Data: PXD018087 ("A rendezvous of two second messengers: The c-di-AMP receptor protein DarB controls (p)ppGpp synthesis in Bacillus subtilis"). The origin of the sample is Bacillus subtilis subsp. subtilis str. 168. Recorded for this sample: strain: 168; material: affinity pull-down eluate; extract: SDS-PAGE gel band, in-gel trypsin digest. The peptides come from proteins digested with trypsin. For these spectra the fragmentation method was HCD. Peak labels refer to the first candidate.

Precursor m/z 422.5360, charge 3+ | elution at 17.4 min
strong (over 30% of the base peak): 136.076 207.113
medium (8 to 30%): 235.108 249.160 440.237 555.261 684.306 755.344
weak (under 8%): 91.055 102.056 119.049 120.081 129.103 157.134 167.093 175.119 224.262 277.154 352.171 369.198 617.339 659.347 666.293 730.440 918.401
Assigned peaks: 136.076 [imm. Y] | 207.113 [a2] | 755.344 [y6] | 249.160 [internal YL-CO] | 235.108 [b2] | 684.306 [y5] | 440.237 [y3] | 555.261 [y4] | 175.119 [y1] | 918.401 [y7] | 277.154 [internal YL] | 369.198 [y2] | 352.171 [y2-NH3] | 102.056 [imm. E] | 666.293 [y5-H2O]
Putative peptide: AYLYAEDAH(+57.02)R
Estimated probability: 90%
Could also be: none
Modified residues: carbamidomethylation on H9; Elemental formula: C56H80N16O18; Theoretical neutral mass: 1264.5837 Da; Error: +2.0 ppm; Intensity explained: 91%; Source protein: GTP pyrophosphokinase (relA, O54408); Protein positions: 31-40; Precursor neutral mass: 1264.586 Da; Order not shown by the fragments: A1-Y2